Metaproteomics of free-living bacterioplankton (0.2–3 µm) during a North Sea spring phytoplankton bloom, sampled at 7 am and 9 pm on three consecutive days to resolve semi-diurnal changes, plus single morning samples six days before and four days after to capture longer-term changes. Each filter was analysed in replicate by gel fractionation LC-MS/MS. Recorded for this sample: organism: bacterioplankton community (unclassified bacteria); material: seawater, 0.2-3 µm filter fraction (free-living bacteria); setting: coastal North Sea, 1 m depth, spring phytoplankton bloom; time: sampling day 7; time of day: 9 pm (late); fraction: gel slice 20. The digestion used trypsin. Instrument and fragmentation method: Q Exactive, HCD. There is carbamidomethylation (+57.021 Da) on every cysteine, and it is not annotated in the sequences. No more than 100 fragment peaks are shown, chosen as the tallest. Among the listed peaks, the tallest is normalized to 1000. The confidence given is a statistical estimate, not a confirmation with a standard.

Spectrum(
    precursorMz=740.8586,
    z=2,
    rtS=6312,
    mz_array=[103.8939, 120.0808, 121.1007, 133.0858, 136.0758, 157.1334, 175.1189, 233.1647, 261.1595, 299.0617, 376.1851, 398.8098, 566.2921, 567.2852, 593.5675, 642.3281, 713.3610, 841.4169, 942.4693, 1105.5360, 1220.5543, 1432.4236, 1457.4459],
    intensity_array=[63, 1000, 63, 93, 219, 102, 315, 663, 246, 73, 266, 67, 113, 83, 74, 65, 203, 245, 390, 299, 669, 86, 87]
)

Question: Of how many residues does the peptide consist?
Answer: It has 11 residues.

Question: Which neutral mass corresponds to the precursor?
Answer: The value is 1479.703 Da, the product of (m/z − 1.00728) and 2.

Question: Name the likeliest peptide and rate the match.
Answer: FLDYTQFYLDR
Confidence in the match: 0.99

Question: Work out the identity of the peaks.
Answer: imm. F (120.0808), imm. Y (136.0758), y(1) (175.1189), a(2) (233.1647), b(2) (261.1595), b(3) (376.1851), y(4) (566.2921), y(5) (713.3610), y(6) (841.4169), y(7) (942.4693), y(8) (1105.5360), y(9) (1220.5543)

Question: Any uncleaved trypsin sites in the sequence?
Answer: It has none.

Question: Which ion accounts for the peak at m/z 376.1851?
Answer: The peak at m/z 376.1851 is the ion b(3), which here means the first 3 residues (FLD), charge 1+.

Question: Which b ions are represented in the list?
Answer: b2 and b3.